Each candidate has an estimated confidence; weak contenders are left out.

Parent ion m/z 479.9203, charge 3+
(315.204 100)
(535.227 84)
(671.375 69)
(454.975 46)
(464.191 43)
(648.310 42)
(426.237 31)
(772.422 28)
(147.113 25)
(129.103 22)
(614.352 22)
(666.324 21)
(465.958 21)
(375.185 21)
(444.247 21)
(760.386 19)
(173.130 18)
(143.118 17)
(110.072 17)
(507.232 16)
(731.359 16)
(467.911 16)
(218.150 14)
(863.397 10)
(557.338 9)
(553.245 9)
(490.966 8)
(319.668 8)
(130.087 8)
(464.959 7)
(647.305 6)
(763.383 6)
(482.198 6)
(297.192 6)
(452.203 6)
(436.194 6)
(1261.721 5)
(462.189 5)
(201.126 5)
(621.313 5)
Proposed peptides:
  Q[+0.9840]TNHALTGGLEPAK, probability 0.80
  QTN[+0.9840]HALTGGLEPAK, probability 0.15
From protein: Polypeptide N-acetylgalactosaminyltransferase 5 (GALNT5, Q7Z7M9)
Organism: Homo sapiens
Measured neutral mass: 1436.739 Da
Identified fragments, assuming the first:
y1+: 147.11
y2+: 218.15
y3+: 315.20
y4+: 444.25
y5+: 557.34
y6+: 614.35
y7+: 671.38
y8+: 772.42
b4+: 482.20
b5+: 553.25
b6+: 666.32
y1-H2O+: 129.10
y1-NH3+: 130.09
y2-NH3+: 201.13
y3-H2O+: 297.19
y4-H2O+: 426.24
b4-H2O+: 464.19
b5-H2O+: 535.23
b6-H2O+: 648.31
b7-H2O++: 375.19
b9-H2O+: 863.40
imm. H: 110.07

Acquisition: The analysed material came from Homo sapiens. Peptides were fragmented with HCD.